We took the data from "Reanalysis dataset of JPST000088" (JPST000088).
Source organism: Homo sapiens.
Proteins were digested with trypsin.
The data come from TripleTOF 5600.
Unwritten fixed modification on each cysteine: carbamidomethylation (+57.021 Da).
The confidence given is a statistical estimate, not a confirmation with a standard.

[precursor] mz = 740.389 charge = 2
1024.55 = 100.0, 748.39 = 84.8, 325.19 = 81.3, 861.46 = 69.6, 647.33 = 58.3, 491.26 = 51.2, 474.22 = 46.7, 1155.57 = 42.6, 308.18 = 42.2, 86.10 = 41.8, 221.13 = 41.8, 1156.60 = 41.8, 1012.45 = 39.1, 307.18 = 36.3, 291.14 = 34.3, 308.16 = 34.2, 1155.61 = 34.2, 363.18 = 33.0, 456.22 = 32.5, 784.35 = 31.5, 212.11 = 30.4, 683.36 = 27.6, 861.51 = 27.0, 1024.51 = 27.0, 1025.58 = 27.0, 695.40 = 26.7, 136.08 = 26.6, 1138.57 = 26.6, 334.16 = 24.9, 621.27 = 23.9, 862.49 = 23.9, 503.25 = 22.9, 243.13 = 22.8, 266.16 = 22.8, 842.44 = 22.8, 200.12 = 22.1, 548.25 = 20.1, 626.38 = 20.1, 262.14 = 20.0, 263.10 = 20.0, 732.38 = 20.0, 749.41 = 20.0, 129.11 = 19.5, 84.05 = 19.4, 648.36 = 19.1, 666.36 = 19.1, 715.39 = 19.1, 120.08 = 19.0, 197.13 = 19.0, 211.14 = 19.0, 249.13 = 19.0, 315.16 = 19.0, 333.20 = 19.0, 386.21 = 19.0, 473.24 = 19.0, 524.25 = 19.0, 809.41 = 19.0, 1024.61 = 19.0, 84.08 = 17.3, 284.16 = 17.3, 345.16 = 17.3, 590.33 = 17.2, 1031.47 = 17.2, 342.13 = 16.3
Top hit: NPLMYLTGVQTDK (99%)
Modifications: none
Formula: C65H106N16O21S
Monoisotopic mass: 1478.7439 Da
Cleavages seen: 9 of 12
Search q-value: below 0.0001
From protein: Integrin alpha-2 (ITGA2, P17301)
Taxon: Homo sapiens
Neutral mass: 1478.763 Da
Residues the ladder does not order: P2-L3, G8-V9, D12-K13
What each peak is:
1024.55 = 100.0 (y9), 748.39 = 84.8 (y7), 325.19 = 81.3 (?), 861.46 = 69.6 (y8), 647.33 = 58.3 (y6), 491.26 = 51.2 (y4), 474.22 = 46.7 (y4-NH3), 1155.57 = 42.6 (y10), 308.18 = 42.2 (?), 86.10 = 41.8 (imm L/I), 221.13 = 41.8 (?), 1156.60 = 41.8 (?), 1012.45 = 39.1 (?), 307.18 = 36.3 (?), 291.14 = 34.3 (?), 308.16 = 34.2 (b3-NH3), 1155.61 = 34.2 (?), 363.18 = 33.0 (y3), 456.22 = 32.5 (b4), 784.35 = 31.5 (?), 212.11 = 30.4 (?), 683.36 = 27.6 (y12^2+), 861.51 = 27.0 (?), 1024.51 = 27.0 (?), 1025.58 = 27.0 (?), 695.40 = 26.7 (?), 136.08 = 26.6 (?), 1138.57 = 26.6 (?), 334.16 = 24.9 (?), 621.27 = 23.9 (?), 862.49 = 23.9 (?), 503.25 = 22.9 (?), 243.13 = 22.8 (?), 266.16 = 22.8 (?), 842.44 = 22.8 (?), 200.12 = 22.1 (?), 548.25 = 20.1 (?), 626.38 = 20.1 (?), 262.14 = 20.0 (y2), 263.10 = 20.0 (?), 732.38 = 20.0 (b6), 749.41 = 20.0 (?), 129.11 = 19.5 (?), 84.05 = 19.4 (?), 648.36 = 19.1 (?), 666.36 = 19.1 (?), 715.39 = 19.1 (?), 120.08 = 19.0 (?), 197.13 = 19.0 (?), 211.14 = 19.0 (?), 249.13 = 19.0 (?), 315.16 = 19.0 (y6-H2O^2+), 333.20 = 19.0 (?), 386.21 = 19.0 (?), 473.24 = 19.0 (y4-H2O), 524.25 = 19.0 (?), 809.41 = 19.0 (?), 1024.61 = 19.0 (?), 84.08 = 17.3 (?), 284.16 = 17.3 (?), 345.16 = 17.3 (?), 590.33 = 17.2 (?), 1031.47 = 17.2 (?), 342.13 = 16.3 (?)